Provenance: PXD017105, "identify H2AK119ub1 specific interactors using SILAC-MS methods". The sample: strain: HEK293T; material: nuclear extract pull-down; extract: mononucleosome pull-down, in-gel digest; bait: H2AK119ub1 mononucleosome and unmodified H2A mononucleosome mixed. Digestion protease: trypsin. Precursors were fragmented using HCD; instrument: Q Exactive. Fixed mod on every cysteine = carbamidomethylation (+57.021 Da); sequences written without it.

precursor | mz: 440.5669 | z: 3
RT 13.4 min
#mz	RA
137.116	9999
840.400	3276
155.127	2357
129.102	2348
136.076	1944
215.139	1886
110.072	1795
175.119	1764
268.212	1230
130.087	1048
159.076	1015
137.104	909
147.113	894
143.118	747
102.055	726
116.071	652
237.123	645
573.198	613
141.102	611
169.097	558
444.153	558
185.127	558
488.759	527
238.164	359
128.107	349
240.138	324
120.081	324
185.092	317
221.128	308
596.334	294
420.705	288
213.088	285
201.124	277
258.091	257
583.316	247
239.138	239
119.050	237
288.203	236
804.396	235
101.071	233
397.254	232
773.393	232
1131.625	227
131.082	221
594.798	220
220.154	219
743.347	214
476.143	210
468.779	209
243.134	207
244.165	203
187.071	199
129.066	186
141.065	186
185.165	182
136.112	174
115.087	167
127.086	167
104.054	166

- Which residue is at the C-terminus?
  Residue: lysine (K).

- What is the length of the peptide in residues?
  A total of 11 residues.

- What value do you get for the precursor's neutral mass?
  Mass (neutral) 1318.679 Da, computed as (m/z − 1.00728) × 3.

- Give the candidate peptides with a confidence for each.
  IETK[+8.0142]PCGEELK[+8.0142]
Probability correct: 99%

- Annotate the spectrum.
  137.116 -> y1-H2O | 840.400 -> y7 | 155.127 -> y1 | 215.139 -> a2 | 268.212 -> y2 | 102.055 -> Imm-E | 573.198 -> PCGEE internal | 444.153 -> PCGE internal | 488.759 -> y8(2+) | 420.705 -> y7(2+) | 583.316 -> y5 | 397.254 -> y3 | 594.798 -> y10-H2O(2+) | 743.347 -> y6 | 476.143 -> CGEE internal | 243.134 -> b2

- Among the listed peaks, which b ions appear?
  b2.

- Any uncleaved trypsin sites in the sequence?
  No, none.

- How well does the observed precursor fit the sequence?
  Theoretical m/z = 440.5664, thus error = +1.1 ppm.